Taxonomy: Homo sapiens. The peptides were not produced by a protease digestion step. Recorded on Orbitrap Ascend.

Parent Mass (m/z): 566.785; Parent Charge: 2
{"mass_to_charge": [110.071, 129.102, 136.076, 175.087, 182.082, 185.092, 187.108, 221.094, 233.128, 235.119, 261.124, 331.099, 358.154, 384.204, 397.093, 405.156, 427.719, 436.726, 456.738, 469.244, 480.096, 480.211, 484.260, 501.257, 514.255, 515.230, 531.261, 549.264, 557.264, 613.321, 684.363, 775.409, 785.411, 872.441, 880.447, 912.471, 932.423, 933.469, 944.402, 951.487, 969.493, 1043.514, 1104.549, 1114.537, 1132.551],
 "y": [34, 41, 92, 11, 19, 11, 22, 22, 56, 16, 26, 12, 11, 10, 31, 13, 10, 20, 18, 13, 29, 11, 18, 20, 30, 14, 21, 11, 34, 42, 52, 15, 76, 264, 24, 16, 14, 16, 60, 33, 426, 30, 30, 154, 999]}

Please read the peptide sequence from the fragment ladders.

The precursor sits at m/z 566.785 with charge 2+, so the neutral mass is 1131.555 Da.

y ions, from the C-terminus, starting at water plus a proton (19.018):
y2 221.094: +202.076 = a gap that could be A + M, or C + V, or D + S, or T + T
y3 358.154: +137.060 = H
y4 514.255: +156.101 = R
y5 613.321: +99.066 = V
y6 684.363: +71.042 = A
y7 785.411: +101.048 = T
y8 872.441: +87.030 = S
y9 969.493: +97.052 = P
End of the y ladder to MH+: 163.07 = Y

From a start of one proton (1.007), the b ions read from the N-terminal end:
b2 261.124: +260.117 = a gap that could be L/I + M(+15.99), or P + Y
b ion 775.409: +514.285 = residues left unassigned
b ion 912.471: +137.062 = H
b ion 1043.514: +131.043 = M
MH+ minus water minus the last b ion: 71.04 = A

Result: YPSTAVRHMA, 1131.550 Da (calculated).

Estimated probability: 99%
Marked peaks: imm. H at 110.071, imm. Y at 136.076, PS internal at 185.092, y2 at 221.094, a2 at 233.128, b2 at 261.124, y3 at 358.154, y7-H2O++ at 384.204, y8-H2O++ at 427.719, y8++ at 436.726, b8++ at 456.738, y4 at 514.255, y5 at 613.321, y6 at 684.363, b7 at 775.409, y7 at 785.411, y8 at 872.441, b8 at 912.471, y9-H2O at 951.487, y9 at 969.493, b9 at 1043.514, precursor at 1132.551